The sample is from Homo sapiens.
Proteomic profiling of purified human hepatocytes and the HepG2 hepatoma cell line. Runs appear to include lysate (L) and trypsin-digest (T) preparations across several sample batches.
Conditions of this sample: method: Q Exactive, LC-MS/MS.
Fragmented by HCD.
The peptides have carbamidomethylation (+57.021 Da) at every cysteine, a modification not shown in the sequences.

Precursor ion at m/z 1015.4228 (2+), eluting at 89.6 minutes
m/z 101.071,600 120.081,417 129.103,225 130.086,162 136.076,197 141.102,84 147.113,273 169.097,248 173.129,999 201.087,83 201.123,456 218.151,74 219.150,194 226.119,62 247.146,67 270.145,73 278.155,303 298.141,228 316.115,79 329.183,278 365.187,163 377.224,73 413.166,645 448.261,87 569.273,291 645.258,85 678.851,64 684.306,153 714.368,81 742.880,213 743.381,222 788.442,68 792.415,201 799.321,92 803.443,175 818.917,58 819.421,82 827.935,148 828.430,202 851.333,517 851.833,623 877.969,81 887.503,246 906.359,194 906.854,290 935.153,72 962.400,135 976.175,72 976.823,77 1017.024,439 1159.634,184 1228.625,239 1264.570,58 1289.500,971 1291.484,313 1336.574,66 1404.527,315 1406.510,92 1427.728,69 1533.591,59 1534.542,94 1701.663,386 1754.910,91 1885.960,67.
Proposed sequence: SIQPAEDPDDYDDGFSMK
Reliability: secure, 99%
Modified residues: none
Explained intensity: 69%
Measured neutral mass: 2028.831 Da
Peak annotations:
m/z 101.071,600(imm. Q) 120.081,417(imm. F) 129.103,225(y1-H2O) 130.086,162(y1-NH3) 136.076,197(imm. Y) 141.102,84(PA-CO internal) 147.113,273(y1) 169.097,248(PA internal) 173.129,999(a2) 201.087,83(AE internal) 201.123,456(b2) 218.151,74(unknown) 219.150,194(unknown) 226.119,62(QP internal) 247.146,67(unknown) 270.145,73(unknown) 278.155,303(y2) 298.141,228(PAE internal) 316.115,79(AED internal) 329.183,278(b3) 365.187,163(y3) 377.224,73(unknown) 413.166,645(PAED internal) 448.261,87(unknown) 569.273,291(y5) 645.258,85(y11²⁺) 678.851,64(unknown) 684.306,153(y6) 714.368,81(unknown) 742.880,213(unknown) 743.381,222(unknown) 788.442,68(unknown) 792.415,201(unknown) 799.321,92(y7) 803.443,175(unknown) 818.917,58(unknown) 819.421,82(unknown) 827.935,148(unknown) 828.430,202(unknown) 851.333,517(y15²⁺) 851.833,623(y15²⁺ iso1) 877.969,81(unknown) 887.503,246(unknown) 906.359,194(y16-H2O²⁺) 906.854,290(y16-NH3²⁺) 935.153,72(unknown) 962.400,135(y8) 976.175,72(unknown) 976.823,77(unknown) 1017.024,439(unknown) 1159.634,184(unknown) 1228.625,239(unknown) 1264.570,58(unknown) 1289.500,971(y11) 1291.484,313(unknown) 1336.574,66(unknown) 1404.527,315(y12) 1406.510,92(unknown) 1427.728,69(unknown) 1533.591,59(y13) 1534.542,94(unknown) 1701.663,386(y15) 1754.910,91(unknown) 1885.960,67(unknown).